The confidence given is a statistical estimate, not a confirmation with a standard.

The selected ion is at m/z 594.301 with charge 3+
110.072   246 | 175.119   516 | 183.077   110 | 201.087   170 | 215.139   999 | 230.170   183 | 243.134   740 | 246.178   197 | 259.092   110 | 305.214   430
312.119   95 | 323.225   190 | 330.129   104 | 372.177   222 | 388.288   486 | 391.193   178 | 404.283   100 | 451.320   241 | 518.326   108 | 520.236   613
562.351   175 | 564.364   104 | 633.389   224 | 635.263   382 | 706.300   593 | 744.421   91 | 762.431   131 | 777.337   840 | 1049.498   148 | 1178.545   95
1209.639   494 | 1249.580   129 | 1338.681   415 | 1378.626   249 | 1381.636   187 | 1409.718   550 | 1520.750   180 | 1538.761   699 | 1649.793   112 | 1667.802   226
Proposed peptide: LEEAEK[+304.2071]AADESER - confident, 99%
PTMs: a TMTpro tag on K6
Molecular formula: C67[13C]7H122N18[15N]2O30
Calculated monoisotopic mass: 1779.8811 Da
Intensity explained: 77%
Bonds covered: 11 of 12
What each peak is: 175.119 is y1; 391.193 is y3; 520.236 is y4; 635.263 is y5; 706.300 is y6; 777.337 is y7; 1209.639 is y8; 1338.681 is y9; 1409.718 is y10; 1538.761 is y11; 1667.802 is y12; 243.134 is b2; 372.177 is b3; 1520.750 is y11-H2O; 1649.793 is y12-H2O; 215.139 is a2; 183.077 is internal EA-H2O; 201.087 is internal EA; 259.092 is internal EE; 312.119 is internal EEA-H2O; 330.129 is internal EEA; 562.351 is internal EK[+304.2071]; 633.389 is internal AEK[+304.2071]; 762.431 is internal EAEK[+304.2071]; 305.214 is intact tag

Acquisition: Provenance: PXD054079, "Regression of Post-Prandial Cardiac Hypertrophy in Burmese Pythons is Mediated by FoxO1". Sample species: Python bivittatus. Recorded for this sample: material: heart ventricle tissue; mixed: pooled feeding timepoints (TMT multiplex). Proteins were digested with trypsin. Spectrometer: Q Exactive HF-X. Charge deconvolution was applied to those fragments whose charge was readable.